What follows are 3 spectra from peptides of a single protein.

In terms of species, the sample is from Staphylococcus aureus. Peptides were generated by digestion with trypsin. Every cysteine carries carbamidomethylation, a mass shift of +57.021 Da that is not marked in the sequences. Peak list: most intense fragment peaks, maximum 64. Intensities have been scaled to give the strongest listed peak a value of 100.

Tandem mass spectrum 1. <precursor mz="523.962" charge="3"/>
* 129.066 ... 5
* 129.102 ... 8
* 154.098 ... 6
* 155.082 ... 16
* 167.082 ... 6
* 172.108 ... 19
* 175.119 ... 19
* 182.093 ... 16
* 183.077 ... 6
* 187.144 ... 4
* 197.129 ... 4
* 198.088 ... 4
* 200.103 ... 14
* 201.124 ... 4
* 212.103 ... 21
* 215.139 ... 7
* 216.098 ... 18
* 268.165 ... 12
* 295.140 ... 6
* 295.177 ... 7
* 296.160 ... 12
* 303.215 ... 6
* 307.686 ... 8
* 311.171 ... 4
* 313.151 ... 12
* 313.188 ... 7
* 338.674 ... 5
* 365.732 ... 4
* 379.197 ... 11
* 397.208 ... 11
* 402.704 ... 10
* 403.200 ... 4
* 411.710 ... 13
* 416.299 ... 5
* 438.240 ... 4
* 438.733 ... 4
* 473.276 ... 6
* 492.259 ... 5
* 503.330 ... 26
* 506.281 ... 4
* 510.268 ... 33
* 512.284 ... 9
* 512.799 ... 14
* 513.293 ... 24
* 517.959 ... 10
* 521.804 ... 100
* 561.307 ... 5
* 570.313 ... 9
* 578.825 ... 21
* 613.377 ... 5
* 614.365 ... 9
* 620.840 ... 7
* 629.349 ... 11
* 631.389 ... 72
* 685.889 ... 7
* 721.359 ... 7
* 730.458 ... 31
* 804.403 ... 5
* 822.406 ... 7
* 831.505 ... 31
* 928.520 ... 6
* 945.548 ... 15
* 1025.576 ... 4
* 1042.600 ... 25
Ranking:
1. QAITNPNTVQSIKR	confident, 99%
Fragment matches:
ion	m/z
a2	172.108
y1	175.119
b2-H2O	182.093
b2-NH3	183.077
IT-CO internal	187.144
IT-H2O internal	197.129
TN-H2O internal	198.088
b2	200.103
TV internal	201.124
NP internal	212.103
IT internal	215.139
TN internal	216.098
TNP-H2O internal	295.140
b3-H2O	295.177
b3-NH3	296.160
y2	303.215
y5-NH3²⁺	307.686
TNP internal	313.151
b3	313.188
y6²⁺	365.732
b4-NH3	397.208
y3	416.299
y8²⁺	473.276
y4	503.330
b5-H2O	510.268
y9-H2O²⁺	512.799
y9-NH3²⁺	513.293
p-H2O³⁺	517.959
y9²⁺	521.804
y10-NH3²⁺	570.313
y10²⁺	578.825
y5-H2O	613.377
y5-NH3	614.365
y11-NH3²⁺	620.840
y11²⁺	629.349
y5	631.389
y12²⁺	685.889
b7-H2O	721.359
y6	730.458
b8-H2O	822.406
y7	831.505
y8-NH3	928.520
y8	945.548
y9-NH3	1025.576
y9	1042.600

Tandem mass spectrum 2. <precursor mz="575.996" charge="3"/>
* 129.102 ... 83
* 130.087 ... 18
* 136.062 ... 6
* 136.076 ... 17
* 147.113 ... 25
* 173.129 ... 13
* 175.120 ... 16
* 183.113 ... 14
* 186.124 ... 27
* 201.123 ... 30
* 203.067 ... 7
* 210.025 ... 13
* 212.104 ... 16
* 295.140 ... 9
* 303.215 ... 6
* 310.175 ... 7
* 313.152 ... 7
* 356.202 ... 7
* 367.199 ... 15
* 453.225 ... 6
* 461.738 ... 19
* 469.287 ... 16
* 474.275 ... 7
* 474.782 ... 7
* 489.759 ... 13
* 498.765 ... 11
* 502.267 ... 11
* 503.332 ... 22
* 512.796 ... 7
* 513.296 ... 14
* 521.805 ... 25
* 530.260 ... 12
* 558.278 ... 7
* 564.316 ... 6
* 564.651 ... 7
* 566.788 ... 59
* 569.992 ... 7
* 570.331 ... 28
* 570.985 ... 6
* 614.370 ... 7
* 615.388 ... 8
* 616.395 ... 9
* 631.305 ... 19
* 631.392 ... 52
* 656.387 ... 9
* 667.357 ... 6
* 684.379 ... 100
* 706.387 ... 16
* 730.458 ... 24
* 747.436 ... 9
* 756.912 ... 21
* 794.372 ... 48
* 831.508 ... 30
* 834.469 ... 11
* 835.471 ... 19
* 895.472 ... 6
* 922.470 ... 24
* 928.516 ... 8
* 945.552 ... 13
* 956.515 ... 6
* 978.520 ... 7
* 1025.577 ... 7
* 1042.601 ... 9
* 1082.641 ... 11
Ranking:
1. RQAITNPNTVQSIKR	confident, 99%
Fragment matches:
ion	m/z
y1	175.120
TNP-H2O internal	295.140
y2	303.215
TNP internal	313.152
b3	356.202
b4	469.287
b9-H2O²⁺	489.759
b9²⁺	498.765
y4	503.332
y9-H2O²⁺	512.796
y9-NH3²⁺	513.296
y9²⁺	521.805
p-H2O³⁺	569.992
b5	570.331
y5-NH3	614.370
y5	631.392
a6	656.387
b6-NH3	667.357
b6	684.379
y6	730.458
y7	831.508
b8	895.472
y8-NH3	928.516
y8	945.552
b9-H2O	978.520
y9-NH3	1025.577
y9	1042.601
Another precursor seems to contribute: EVKYTYGYK, charge 2, m/z 575.79; its peaks: y1 147.113, y2 310.175, y3 367.199, y4 530.260, y5 631.305, y6 794.372, y7 922.470

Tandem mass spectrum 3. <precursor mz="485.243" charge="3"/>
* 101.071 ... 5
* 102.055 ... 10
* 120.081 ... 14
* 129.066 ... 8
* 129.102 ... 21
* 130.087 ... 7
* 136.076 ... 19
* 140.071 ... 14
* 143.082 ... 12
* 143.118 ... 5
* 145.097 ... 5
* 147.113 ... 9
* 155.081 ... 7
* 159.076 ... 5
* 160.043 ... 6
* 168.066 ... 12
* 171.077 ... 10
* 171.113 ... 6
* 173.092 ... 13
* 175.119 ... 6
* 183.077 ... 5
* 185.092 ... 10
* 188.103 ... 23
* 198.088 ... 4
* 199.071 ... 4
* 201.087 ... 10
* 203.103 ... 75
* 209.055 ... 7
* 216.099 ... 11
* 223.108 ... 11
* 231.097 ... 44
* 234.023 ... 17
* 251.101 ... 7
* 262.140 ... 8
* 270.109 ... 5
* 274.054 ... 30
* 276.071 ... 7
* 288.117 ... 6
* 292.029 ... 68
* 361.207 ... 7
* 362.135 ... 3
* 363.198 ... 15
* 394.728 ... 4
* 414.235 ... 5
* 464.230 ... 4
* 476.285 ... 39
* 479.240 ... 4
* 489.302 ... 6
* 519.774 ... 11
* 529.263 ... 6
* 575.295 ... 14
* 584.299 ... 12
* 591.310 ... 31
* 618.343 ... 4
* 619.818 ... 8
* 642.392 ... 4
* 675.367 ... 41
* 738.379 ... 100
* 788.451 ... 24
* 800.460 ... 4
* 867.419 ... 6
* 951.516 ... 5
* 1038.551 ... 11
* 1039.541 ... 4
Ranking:
1. NTAESYLGEKVDK	confident, 99%
Fragment matches:
ion	m/z
immonium E	102.055
y1-H2O	129.102
y1-NH3	130.087
immonium Y	136.076
y1	147.113
a2	188.103
b2-H2O	198.088
b2-NH3	199.071
b2	216.099
y2	262.140
b3-NH3	270.109
AES internal	288.117
y3	361.207
y7²⁺	394.728
GEKV internal	414.235
p-H2O³⁺	479.240
y4	489.302
y9²⁺	519.774
y10-H2O²⁺	575.295
y10²⁺	584.299
y5	618.343
y11²⁺	619.818
y6	675.367
y7	788.451
y8	951.516
y9	1038.551

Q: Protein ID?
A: Chaperone protein DnaK (dnaK, P45554).

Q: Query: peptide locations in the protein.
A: RQAITNPNTVQSIKR (55-69), QAITNPNTVQSIKR (56-69), NTAESYLGEKVDK (99-111).

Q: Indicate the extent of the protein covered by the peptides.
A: Covered: 28 of 610 residues = 5%.